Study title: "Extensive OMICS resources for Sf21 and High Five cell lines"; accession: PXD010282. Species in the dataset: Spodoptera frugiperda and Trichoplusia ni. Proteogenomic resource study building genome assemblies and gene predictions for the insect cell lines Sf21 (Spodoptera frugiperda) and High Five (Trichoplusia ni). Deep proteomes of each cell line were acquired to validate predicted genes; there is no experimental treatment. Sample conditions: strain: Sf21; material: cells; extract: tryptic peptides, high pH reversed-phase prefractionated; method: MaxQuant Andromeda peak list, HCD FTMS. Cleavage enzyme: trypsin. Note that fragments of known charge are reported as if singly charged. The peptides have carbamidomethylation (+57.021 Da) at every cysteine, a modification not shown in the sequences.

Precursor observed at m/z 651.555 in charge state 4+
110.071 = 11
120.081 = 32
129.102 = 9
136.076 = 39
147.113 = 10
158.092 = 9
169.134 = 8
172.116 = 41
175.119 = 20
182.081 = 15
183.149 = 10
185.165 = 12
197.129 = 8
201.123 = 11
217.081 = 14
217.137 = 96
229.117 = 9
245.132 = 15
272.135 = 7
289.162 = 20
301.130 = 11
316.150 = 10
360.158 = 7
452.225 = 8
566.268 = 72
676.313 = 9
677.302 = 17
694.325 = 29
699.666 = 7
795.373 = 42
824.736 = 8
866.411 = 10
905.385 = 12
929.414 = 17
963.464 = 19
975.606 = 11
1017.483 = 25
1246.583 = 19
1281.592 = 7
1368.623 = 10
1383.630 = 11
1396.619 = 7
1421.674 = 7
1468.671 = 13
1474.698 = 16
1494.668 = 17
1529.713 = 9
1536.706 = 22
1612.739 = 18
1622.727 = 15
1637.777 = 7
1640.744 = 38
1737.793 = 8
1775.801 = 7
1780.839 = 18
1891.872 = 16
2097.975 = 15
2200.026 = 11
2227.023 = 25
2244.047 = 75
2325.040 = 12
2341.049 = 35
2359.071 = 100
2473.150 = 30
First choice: not identified
Observed mass: 2602.191 Da